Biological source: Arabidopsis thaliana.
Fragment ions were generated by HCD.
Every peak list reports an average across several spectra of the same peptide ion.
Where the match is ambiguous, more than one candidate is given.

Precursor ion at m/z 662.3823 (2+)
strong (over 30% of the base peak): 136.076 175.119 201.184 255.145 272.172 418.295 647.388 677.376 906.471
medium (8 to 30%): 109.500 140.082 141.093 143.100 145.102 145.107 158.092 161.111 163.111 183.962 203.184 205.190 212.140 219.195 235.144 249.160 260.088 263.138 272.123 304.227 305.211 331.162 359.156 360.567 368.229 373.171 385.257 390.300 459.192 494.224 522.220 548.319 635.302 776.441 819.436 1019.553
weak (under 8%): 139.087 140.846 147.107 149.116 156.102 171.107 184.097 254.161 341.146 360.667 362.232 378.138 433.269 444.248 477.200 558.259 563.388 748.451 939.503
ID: (+304.21)-ISGDVYIPR
Certainty: confident, 99%
Modified residues: an iTRAQ 8-plex tag on the N-terminus
Chemical formula: C53[13C]7H98N15[15N]O17
Bond coverage: 7 of 8
Source protein: V-type proton ATPase catalytic subunit A (VHA-A, O23654)
Location: 115-123
Residues the ladder does not order: G3-D4
Fragment matches:
mz,ion
255.145,y2-17
647.388,y5
272.172,y2
677.376,b4
175.119,y1
136.076,immonium Y
418.295,b1
906.471,y8
359.156,internal SGDV
260.088,internal SGD
548.319,y4
776.441,b5
819.436,y7
263.138,internal VY
385.257,y3
158.092,y1-17
305.211,intact tag
235.144,internal VY-28
390.300,a1
368.229,y3-17
272.123,internal GDV
939.503,b6
748.451,a5
254.161,y2-18